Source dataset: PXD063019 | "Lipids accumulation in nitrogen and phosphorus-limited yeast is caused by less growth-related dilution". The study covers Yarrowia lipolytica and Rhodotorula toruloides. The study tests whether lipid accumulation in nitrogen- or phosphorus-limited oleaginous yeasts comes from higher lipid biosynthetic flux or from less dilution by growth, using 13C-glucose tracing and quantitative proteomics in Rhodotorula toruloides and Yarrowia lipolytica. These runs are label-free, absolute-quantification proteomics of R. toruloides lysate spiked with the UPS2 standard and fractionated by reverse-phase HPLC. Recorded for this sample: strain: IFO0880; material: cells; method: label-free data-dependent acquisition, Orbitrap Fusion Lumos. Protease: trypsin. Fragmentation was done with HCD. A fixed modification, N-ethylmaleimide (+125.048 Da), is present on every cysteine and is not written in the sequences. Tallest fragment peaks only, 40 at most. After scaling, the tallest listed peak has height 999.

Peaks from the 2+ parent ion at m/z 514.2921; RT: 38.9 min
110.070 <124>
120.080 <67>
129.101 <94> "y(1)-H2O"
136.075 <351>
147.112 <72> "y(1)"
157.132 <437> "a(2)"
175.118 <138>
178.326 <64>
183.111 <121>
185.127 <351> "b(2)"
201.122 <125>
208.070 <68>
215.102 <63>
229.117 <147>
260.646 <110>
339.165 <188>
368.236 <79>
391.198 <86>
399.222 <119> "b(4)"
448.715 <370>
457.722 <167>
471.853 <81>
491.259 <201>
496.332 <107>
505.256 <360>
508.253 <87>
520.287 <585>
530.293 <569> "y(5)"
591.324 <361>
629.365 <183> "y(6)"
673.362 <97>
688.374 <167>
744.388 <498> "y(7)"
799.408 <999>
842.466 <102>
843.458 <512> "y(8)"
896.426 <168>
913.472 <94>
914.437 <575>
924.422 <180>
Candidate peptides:
* ALVDVPAQSK 99%
Molecular formula: C45H78N12O15 | Precursor error: -1.3 ppm | Explained intensity: 31% | Cleavages seen: 5 of 9 | Measured neutral mass: 1026.570 Da | Order not shown by the fragments: A1-L2, P6-S9